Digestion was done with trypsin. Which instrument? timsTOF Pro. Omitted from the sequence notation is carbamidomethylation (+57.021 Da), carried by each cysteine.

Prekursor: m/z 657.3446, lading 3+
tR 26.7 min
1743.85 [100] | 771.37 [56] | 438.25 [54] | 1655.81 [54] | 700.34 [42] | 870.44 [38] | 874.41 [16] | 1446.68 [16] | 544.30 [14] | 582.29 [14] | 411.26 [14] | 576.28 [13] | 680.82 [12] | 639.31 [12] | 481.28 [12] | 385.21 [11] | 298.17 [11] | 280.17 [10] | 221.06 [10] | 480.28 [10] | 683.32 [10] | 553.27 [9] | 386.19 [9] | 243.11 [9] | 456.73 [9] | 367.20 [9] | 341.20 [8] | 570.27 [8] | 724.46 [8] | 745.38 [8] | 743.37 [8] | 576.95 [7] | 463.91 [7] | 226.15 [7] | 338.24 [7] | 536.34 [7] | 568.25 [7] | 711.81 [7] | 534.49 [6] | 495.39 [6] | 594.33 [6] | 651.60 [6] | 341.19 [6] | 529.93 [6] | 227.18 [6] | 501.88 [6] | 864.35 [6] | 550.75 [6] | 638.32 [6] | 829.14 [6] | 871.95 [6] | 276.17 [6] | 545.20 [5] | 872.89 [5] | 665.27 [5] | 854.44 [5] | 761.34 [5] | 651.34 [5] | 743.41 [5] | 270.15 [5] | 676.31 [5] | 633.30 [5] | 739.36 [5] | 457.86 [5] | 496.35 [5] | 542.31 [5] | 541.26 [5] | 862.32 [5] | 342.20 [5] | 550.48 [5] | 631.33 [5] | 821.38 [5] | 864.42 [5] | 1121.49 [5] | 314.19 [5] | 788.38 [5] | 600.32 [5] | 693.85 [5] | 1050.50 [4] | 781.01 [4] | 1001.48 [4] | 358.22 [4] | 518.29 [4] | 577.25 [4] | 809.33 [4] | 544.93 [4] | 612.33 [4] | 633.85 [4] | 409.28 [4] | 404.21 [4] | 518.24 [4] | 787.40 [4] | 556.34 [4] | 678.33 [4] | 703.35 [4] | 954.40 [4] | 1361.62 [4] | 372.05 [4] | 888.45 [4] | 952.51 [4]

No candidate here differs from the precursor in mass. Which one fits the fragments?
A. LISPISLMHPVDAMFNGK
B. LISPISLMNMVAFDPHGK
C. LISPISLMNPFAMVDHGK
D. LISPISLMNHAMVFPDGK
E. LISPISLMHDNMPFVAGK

B
The counts of b and y ions that match are 5 for A, 13 for B, 7 for C, 7 for D and 5 for E.

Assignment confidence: 0.99
What each peak is:
y16	1743.85
y7	771.37
y4	438.25
y6	700.34
y8	870.44
y13	1446.68
b4	411.26
int(ISP)	298.17
int(ISP-H2O)	280.17
y6-NH3	683.32
y5	553.27
y7++	386.19
b7	724.46
y3	341.19
b2	227.18
precursor-H2O+++	651.34
y9	1001.48
b9-NH3	952.51